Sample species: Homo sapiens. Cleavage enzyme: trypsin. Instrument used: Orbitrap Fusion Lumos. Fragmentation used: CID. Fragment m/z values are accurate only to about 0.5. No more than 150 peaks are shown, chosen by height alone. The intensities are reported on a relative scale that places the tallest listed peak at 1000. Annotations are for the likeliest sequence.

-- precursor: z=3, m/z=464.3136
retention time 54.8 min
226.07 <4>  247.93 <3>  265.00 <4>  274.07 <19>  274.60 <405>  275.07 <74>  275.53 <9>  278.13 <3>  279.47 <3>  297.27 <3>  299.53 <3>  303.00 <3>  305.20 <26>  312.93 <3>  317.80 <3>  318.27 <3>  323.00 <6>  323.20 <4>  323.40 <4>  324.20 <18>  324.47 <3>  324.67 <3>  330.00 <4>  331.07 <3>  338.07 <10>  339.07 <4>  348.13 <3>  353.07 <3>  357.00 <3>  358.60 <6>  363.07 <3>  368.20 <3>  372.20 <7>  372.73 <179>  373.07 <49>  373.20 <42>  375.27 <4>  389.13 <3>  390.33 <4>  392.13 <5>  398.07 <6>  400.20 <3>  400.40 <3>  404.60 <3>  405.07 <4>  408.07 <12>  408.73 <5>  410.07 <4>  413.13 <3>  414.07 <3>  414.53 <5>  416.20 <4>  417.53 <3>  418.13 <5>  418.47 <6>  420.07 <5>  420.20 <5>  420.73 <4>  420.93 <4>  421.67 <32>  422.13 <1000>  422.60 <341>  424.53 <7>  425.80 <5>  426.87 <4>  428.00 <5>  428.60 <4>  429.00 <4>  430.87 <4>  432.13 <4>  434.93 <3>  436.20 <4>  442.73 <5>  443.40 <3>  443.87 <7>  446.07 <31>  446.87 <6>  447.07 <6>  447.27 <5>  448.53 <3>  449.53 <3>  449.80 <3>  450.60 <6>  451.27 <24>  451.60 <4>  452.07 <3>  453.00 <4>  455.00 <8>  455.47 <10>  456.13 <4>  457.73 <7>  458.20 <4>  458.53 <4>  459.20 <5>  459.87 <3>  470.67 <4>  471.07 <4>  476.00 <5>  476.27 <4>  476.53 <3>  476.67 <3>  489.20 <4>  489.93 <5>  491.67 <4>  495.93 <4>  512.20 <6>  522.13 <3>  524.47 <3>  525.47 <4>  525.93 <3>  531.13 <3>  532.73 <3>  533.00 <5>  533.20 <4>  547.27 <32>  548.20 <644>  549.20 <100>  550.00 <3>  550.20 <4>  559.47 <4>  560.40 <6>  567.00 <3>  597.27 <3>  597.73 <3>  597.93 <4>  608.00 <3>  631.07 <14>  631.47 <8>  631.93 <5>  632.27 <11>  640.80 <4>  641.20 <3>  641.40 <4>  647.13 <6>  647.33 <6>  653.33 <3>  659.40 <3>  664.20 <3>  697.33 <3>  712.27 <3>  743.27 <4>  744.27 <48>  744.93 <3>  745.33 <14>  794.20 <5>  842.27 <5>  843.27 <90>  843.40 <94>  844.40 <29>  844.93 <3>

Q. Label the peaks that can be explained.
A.
274.60: y2++
372.73: b4++
422.13: b5++
451.27: y1
548.20: y2
549.20: y2 iso1
744.27: b4
843.40: b5
844.40: b5 iso1

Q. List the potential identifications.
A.
* (tmtpro)-LVNIVPK(tmtpro), probability 95%